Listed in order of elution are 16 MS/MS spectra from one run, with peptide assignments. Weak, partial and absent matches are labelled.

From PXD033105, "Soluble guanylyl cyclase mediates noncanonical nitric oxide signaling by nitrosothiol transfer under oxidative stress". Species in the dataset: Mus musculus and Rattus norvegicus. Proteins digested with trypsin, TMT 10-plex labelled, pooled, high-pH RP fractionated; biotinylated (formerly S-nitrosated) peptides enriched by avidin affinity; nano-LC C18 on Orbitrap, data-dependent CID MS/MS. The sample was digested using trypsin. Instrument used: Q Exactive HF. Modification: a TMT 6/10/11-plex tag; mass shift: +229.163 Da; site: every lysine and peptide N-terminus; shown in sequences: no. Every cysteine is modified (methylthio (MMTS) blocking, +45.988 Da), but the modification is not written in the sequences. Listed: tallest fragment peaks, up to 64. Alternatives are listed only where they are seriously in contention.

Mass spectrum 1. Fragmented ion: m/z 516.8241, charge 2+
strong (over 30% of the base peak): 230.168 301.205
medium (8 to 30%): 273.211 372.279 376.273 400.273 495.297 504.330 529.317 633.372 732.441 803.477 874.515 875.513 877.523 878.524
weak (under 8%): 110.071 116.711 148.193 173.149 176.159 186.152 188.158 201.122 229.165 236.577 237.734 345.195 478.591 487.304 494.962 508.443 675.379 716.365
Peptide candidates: no confident match

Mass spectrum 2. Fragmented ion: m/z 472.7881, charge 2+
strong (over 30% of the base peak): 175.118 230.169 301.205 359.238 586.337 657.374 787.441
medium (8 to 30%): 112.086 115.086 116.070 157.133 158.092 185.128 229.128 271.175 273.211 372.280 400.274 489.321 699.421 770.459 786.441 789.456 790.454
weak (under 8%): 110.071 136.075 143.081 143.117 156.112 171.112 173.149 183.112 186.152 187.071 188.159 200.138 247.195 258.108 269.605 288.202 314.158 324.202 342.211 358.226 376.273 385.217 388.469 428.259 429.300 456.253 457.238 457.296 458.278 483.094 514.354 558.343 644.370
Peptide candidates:
#1 AVADAIR: 60%
Identified fragments:
112.086: imm R-17
143.117: int. VA-28
157.133: int. AI-28
158.092: y1-17
171.112: int. VA
175.118: y1
185.128: int. AI
187.071: int. AD
230.169: whole tag
258.108: int. ADA
271.175: y2-17
273.211: a1
288.202: y2
301.205: b1
342.211: y3-17
359.238: y3
372.280: a2
400.274: b2
456.253: y4-18
457.238: y4-17
558.343: a4
586.337: b4
644.370: y6
657.374: b5
770.459: b6

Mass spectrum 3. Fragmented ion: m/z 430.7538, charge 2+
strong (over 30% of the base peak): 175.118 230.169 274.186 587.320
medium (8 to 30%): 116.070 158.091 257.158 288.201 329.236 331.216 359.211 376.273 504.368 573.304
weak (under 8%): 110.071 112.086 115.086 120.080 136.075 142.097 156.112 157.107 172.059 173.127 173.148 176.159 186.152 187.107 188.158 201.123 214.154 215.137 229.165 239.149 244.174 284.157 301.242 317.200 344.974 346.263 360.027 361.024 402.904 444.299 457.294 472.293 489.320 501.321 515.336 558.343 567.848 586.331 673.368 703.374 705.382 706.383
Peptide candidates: no peptide assigned

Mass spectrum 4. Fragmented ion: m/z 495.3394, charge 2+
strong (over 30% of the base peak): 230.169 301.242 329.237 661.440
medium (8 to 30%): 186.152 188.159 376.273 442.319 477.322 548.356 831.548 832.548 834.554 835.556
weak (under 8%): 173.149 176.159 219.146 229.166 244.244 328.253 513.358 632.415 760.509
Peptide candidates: no reliable match

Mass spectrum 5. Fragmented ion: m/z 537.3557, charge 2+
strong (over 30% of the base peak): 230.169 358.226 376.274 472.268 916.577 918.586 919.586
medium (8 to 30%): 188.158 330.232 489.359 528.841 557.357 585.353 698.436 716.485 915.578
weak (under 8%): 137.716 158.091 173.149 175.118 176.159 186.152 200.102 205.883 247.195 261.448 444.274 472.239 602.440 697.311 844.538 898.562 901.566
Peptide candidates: no reliable match

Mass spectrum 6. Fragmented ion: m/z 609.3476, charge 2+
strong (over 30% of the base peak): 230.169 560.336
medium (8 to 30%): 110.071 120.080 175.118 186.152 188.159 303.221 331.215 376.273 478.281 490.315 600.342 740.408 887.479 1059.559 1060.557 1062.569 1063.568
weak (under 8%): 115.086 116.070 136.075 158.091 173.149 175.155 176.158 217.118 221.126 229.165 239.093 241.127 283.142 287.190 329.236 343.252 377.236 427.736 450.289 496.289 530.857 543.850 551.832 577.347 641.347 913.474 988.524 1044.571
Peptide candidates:
#1 TFNPPTRR: 30%
#2 FYSLFRR: 5%
More than one sequence is compatible with the scan.
Identified fragments, assuming the first:
120.080: imm F
158.091: y1-17
175.118: y1
230.169: whole tag
303.221: a1
331.215: b1
450.289: a2
478.281: b2
600.342: p-18^2
740.408: y6
887.479: b6

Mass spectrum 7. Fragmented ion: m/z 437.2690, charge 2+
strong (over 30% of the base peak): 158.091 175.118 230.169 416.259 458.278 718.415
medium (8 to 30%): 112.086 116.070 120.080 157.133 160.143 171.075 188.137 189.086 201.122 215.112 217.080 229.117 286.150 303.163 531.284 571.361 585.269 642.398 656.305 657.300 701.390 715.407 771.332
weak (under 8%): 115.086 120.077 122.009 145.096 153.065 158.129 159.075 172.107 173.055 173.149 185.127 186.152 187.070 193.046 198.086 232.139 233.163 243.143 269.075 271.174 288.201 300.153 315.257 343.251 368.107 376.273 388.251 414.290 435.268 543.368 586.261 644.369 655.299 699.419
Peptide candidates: not identified

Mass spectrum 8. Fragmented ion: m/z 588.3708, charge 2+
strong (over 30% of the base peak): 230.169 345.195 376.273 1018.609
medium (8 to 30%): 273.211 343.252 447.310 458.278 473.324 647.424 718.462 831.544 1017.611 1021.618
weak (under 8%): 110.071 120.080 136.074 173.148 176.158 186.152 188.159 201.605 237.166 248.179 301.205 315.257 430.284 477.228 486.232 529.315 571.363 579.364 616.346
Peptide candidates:
#1 DIASAIK: 75%
Identified fragments:
230.169: whole tag
345.195: b1
376.273: y1
430.284: a2
458.278: b2
529.315: b3
579.364: p-18^2
616.346: b4
647.424: y4
718.462: y5
831.544: y6

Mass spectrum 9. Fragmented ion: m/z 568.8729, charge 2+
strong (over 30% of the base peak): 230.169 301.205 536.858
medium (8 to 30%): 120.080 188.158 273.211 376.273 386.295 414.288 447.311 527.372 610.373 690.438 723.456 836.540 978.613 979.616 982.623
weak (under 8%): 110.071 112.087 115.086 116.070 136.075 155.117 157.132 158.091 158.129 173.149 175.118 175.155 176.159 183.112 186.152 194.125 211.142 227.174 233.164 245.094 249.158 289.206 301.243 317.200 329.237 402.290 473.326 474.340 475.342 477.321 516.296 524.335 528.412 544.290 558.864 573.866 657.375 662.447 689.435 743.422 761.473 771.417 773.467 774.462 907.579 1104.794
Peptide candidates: not identified

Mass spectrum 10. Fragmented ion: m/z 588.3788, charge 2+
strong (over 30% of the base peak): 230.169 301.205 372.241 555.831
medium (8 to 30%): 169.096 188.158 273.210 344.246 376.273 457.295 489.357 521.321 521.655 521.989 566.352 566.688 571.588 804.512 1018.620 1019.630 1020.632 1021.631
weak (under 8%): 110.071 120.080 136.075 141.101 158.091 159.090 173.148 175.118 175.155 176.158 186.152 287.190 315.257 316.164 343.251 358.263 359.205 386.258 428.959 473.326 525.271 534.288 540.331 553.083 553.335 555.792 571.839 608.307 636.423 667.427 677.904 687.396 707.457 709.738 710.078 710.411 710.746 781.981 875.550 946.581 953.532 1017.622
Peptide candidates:
#1 AAPAFLK: 85%
Mods: only the fixed ones
Calculated mass: 1174.7480 Da
Error: -4.2 ppm
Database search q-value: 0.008
Identified fragments:
120.080: imm F
230.169: whole tag
273.210: a1
301.205: b1
316.164: int. PAF
344.246: a2
358.263: y1-18
372.241: b2
376.273: y1
489.357: y2
540.331: b4
636.423: y3
687.396: b5
707.457: y4
804.512: y5
875.550: y6

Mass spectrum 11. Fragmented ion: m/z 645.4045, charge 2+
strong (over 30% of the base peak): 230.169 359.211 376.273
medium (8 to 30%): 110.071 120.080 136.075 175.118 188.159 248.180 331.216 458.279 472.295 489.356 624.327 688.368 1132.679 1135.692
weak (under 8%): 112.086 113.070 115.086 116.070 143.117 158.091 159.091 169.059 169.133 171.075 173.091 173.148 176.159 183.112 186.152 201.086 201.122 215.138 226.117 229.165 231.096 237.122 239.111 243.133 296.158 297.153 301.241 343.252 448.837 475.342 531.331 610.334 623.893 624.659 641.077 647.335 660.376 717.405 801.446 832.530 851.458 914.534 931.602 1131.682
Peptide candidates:
#1 EVTELIK: 40%
Identified fragments:
230.169: whole tag
331.216: a1
359.211: b1
376.273: y1
458.279: b2
489.356: y2
531.331: a3
660.376: a4
688.368: b4
801.446: b5
832.530: y5
914.534: b6
931.602: y6

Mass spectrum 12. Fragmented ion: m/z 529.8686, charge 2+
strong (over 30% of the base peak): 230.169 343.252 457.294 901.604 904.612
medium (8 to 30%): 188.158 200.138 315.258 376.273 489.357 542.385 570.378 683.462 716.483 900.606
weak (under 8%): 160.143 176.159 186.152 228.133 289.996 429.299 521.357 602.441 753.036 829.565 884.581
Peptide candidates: unassigned

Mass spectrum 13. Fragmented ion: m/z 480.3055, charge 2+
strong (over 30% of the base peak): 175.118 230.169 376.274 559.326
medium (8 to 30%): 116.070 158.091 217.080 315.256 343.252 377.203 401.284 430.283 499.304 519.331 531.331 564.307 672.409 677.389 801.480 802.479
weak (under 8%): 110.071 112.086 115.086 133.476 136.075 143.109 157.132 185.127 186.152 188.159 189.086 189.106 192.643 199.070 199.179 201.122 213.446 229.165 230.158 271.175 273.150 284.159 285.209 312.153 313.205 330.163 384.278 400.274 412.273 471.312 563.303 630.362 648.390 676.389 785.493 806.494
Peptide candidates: unidentified

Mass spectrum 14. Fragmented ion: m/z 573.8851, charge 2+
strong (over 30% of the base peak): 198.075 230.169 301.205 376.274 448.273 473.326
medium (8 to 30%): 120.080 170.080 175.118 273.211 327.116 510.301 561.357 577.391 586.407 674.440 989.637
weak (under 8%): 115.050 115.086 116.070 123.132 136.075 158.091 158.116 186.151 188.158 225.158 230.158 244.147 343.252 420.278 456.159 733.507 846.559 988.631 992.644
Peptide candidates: no reliable match

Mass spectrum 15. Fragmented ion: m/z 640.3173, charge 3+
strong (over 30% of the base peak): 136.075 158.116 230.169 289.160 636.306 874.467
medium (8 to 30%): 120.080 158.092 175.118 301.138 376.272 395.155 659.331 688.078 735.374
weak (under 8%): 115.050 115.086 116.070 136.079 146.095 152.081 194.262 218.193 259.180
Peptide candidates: unidentified

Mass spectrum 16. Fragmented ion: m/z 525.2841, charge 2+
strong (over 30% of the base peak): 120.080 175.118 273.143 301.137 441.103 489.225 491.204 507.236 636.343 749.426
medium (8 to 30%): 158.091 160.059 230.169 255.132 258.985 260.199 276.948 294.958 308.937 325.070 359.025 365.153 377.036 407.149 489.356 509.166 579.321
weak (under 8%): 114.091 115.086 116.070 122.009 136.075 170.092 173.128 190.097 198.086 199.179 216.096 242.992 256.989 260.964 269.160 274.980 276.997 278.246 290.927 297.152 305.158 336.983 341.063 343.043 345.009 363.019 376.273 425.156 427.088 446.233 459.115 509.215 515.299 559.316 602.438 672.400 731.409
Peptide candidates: not identified